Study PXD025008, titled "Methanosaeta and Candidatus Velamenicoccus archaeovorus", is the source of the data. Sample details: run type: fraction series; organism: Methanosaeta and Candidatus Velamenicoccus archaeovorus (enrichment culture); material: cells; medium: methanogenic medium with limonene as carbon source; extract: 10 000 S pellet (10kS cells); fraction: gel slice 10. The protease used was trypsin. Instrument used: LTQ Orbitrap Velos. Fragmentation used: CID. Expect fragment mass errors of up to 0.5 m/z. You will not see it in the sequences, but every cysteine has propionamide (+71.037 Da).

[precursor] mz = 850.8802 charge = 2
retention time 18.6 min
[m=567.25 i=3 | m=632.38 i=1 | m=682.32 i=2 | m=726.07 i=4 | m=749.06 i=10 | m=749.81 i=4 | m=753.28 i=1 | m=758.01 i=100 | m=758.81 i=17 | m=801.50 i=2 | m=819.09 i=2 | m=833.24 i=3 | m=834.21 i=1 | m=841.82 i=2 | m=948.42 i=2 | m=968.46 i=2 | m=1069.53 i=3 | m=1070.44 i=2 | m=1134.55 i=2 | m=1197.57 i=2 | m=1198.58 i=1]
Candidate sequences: {"VSPGYQTNTADSGM[+15.9949]TR": "secure, 99%"}
Chemical formula: C68H109N21O28S
Theoretical neutral mass: 1699.7472 Da
Matched intensity: 78%
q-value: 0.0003
Order not fixed by the main ion series: P3-Y5, T7-A10, S12-R16
Peak annotations:
567.25,y5
632.38,b6
682.32,y6
749.06,y14-H2O++
758.01,y14++
801.50,y15++
1069.53,y10
1070.44,y10 M+1
1134.55,b11
1197.57,y11
1198.58,y11 M+1